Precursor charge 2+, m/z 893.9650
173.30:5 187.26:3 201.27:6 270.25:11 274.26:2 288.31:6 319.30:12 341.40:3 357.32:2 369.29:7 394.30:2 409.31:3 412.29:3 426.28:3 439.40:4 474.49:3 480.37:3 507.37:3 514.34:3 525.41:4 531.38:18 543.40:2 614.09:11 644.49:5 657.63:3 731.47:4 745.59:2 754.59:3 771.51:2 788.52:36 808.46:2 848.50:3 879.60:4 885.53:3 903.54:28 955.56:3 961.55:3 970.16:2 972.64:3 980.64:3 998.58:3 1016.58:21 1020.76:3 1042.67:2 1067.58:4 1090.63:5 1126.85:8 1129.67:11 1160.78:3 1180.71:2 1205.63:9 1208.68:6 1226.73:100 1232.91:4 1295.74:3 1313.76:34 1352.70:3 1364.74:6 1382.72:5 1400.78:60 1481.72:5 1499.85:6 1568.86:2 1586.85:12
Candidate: SISVSSPLLDGSLPDGSR (99%)
Modified residues: none
Calculated monoisotopic mass: 1785.9109 Da
Bond coverage: 13 of 17
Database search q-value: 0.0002
Observed mass: 1785.915 Da
Ions assigned: 319.30 y3, 531.38 y5, 644.49 y6, 731.47 y7, 788.52 y8, 903.54 y9, 1016.58 y10, 1129.67 y11, 1226.73 y12, 614.09 y12^2, 1313.76 y13, 657.63 y13^2, 1400.78 y14, 1499.85 y15, 1586.85 y16, 201.27 b2, 288.31 b3, 474.49 b5, 771.51 b8, 514.34 y5-NH3, 998.58 y10-H2O, 1208.68 y12-H2O, 1295.74 y13-H2O, 1382.72 y14-H2O, 1568.86 y16-H2O, 270.25 b3-H2O, 369.29 b4-H2O, 543.40 b6-H2O, 173.30 a2

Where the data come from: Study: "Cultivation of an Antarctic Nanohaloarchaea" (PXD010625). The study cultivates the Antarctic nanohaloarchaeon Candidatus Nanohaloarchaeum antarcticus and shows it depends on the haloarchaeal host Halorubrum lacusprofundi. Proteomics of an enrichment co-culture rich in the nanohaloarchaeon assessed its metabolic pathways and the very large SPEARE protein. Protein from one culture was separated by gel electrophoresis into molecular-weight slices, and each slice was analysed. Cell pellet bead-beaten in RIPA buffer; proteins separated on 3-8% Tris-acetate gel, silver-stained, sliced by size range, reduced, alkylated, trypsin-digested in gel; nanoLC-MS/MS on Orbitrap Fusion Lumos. Conditions of this sample: run type: fraction series; organism: Candidatus Nanohaloarchaeum antarcticus with Halorubrum lacusprofundi (enrichment co-culture); material: cells (whole cell protein extract); extract: SDS-PAGE gel slice, in-gel trypsin digest; fraction: gel slice 52-95 kDa. Digestion of the proteins employed trypsin. Tandem mass spectra were obtained on Orbitrap Fusion Lumos. The fragment scans are low resolution (about ±0.5 m/z).